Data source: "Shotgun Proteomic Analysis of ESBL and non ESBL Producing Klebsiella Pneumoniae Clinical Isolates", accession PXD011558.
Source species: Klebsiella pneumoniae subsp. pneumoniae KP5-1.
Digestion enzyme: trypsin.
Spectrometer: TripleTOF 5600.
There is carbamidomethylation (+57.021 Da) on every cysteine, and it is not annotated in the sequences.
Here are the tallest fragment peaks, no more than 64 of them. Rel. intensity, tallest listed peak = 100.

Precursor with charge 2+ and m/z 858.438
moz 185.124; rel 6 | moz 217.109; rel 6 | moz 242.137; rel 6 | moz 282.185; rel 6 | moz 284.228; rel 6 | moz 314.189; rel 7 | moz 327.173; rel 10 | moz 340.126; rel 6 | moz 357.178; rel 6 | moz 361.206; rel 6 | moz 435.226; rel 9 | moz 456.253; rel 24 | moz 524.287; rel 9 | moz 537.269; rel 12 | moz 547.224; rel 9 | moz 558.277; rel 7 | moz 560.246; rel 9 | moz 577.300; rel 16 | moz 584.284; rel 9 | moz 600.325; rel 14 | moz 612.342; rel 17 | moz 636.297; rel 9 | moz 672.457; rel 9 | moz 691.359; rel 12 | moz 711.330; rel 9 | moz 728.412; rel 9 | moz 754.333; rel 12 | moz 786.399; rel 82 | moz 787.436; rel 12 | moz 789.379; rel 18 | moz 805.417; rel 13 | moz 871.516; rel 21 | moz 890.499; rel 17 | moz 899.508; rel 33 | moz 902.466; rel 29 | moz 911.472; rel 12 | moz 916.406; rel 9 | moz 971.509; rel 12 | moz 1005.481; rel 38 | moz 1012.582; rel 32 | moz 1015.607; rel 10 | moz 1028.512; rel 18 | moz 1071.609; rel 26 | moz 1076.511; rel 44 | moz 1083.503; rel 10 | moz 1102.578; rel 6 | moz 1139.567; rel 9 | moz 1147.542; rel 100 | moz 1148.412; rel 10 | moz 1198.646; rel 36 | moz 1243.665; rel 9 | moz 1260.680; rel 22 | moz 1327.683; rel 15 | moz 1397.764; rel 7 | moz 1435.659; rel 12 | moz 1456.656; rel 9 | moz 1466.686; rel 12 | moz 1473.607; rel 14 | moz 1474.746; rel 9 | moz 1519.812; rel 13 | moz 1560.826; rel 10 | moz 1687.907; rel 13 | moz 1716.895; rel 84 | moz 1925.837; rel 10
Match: VLNEIAADEALSESVR (fairly high, 90%)
Modifications: none
Chemical formula: C72H122N20O28
Monoisotopic mass: 1714.8737 Da
Intensity explained: 26%
Bond coverage: 6 of 15
Measured neutral mass: 1714.861 Da
Assigned peaks: 1147.54 [y11], 1076.51 [y10], 1005.48 [y9], 456.25 [b4], 1260.68 [y12], 577.30 [y5], 1139.57 [b11], 1243.67 [y12-NH3], 560.25 [y5-NH3], 361.21 [y3], 357.18 [LNE internal]